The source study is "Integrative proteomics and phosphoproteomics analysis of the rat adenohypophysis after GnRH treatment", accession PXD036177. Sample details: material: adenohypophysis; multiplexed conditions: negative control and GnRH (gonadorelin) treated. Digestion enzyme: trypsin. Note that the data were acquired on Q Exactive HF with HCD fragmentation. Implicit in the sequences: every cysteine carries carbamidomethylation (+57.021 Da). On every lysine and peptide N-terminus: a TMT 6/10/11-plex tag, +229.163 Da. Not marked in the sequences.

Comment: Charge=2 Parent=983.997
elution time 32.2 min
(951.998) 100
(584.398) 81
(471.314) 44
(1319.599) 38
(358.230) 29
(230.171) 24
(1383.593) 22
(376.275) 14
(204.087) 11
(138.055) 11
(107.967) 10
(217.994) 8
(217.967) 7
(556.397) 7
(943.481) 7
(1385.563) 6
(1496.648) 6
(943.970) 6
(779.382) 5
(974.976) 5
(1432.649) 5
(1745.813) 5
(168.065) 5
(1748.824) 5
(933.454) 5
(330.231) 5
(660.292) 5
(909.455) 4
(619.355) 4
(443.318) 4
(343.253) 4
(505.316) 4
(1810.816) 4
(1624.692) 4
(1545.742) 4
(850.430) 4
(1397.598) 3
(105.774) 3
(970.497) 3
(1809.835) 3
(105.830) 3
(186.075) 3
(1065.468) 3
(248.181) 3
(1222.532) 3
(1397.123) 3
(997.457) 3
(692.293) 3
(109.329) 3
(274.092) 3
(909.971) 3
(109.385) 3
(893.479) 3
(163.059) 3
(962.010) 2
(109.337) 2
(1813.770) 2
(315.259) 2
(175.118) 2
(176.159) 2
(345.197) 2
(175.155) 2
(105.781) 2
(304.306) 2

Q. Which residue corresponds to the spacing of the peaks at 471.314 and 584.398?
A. The separation is 113.084, consistent with leucine or isoleucine (L/I) at residue mass 113.084.

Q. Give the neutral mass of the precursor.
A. Evaluating 2 × (m/z − 1.00728) gives 1965.979 Da.

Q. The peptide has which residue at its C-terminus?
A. Lysine, i.e. K.

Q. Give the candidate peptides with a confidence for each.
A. QLLPCEM(+15.99)ACNEK
ID confidence: confident
Alternatives: none close

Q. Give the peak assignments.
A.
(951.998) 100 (unassigned)
(584.398) 81 (b3)
(471.314) 44 (b2)
(1319.599) 38 (unassigned)
(358.230) 29 (b1)
(230.171) 24 (cleaved tag)
(1383.593) 22 (y9)
(376.275) 14 (y1)
(204.087) 11 (unassigned)
(138.055) 11 (unassigned)
(107.967) 10 (unassigned)
(217.994) 8 (unassigned)
(217.967) 7 (unassigned)
(556.397) 7 (a3)
(943.481) 7 (unassigned)
(1385.563) 6 (unassigned)
(1496.648) 6 (y10)
(943.970) 6 (unassigned)
(779.382) 5 (y4)
(974.976) 5 (precursor-H2O(2+))
(1432.649) 5 (unassigned)
(1745.813) 5 (unassigned)
(168.065) 5 (unassigned)
(1748.824) 5 (unassigned)
(933.454) 5 (unassigned)
(330.231) 5 (a1)
(660.292) 5 (unassigned)
(909.455) 4 (unassigned)
(619.355) 4 (y3)
(443.318) 4 (a2)
(343.253) 4 (unassigned)
(505.316) 4 (y2)
(1810.816) 4 (unassigned)
(1624.692) 4 (unassigned)
(1545.742) 4 (unassigned)
(850.430) 4 (y5)
(1397.598) 3 (unassigned)
(105.774) 3 (unassigned)
(970.497) 3 (unassigned)
(1809.835) 3 (unassigned)
(105.830) 3 (unassigned)
(186.075) 3 (unassigned)
(1065.468) 3 (unassigned)
(248.181) 3 (unassigned)
(1222.532) 3 (y8-CH4SO)
(1397.123) 3 (unassigned)
(997.457) 3 (y6)
(692.293) 3 (y9(2+))
(109.329) 3 (unassigned)
(274.092) 3 (unassigned)
(909.971) 3 (unassigned)
(109.385) 3 (unassigned)
(893.479) 3 (unassigned)
(163.059) 3 (unassigned)
(962.010) 2 (unassigned)
(109.337) 2 (unassigned)
(1813.770) 2 (unassigned)
(315.259) 2 (unassigned)
(175.118) 2 (unassigned)
(176.159) 2 (unassigned)
(345.197) 2 (unassigned)
(175.155) 2 (unassigned)
(105.781) 2 (unassigned)
(304.306) 2 (unassigned)

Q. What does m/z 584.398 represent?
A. Ion b3 is the peak at m/z 584.398: the first 3 residues (QLL), charge 1+.

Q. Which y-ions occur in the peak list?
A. y1, y2, y3, y4, y5, y6, y9 and y10.

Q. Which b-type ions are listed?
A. b1, b2 and b3.